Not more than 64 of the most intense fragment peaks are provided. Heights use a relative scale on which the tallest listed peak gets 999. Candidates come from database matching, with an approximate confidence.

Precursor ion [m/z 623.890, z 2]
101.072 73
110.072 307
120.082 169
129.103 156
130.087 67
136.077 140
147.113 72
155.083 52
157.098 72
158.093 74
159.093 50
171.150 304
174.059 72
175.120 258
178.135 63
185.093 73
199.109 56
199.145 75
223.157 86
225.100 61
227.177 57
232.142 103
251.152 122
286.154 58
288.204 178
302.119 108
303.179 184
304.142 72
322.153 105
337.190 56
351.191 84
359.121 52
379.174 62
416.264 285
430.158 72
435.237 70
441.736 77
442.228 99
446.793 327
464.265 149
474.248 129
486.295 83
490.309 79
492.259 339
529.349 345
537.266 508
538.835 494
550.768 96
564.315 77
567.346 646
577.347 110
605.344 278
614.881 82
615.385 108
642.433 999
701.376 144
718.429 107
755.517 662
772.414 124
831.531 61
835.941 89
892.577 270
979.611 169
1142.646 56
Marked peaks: 175.120 y(1), 232.142 y(2), 303.179 y(3), 416.264 y(4), 529.349 y(5), 642.433 y(6), 755.517 y(7), 892.577 y(8), 446.793 y(8)++, 979.611 y(9), 490.309 y(9)++, 538.835 y(10)++, 567.346 y(11)++, 492.259 b(5), 605.344 b(6), 718.429 b(7), 158.093 y(1)-NH3, 286.154 y(3)-NH3, 337.190 b(4)-H2O, 474.248 b(5)-H2O, 464.265 a(5), 577.347 a(6), 614.881 prec-H2O++, 155.083 internal GP, 157.098 internal PS-CO, 185.093 internal PS, 223.157 internal HI-CO, 225.100 internal SH, 227.177 internal IL, 251.152 internal HI, 304.142 internal PSH-H2O, 322.153 internal PSH, 379.174 internal GPSH, 435.237 internal PSHI, 110.072 H immonium, 615.385 prec-H2O++ isotope
Proposed sequence: LGPSHILIIAGR - near certain
Calculated monoisotopic mass: 1245.7557 Da | Source protein: Solute carrier family 2, facilitated glucose transporter member 2 (SLC2A2, P11168) | Location: 147-158 | Observed mass: 1245.765 Da | Residues whose order the peaks leave open: none

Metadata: Taxon: Homo sapiens. Experimental condition: method: Q Exactive, LC-MS/MS. Protease for the digest: trypsin. Fragmented by HCD.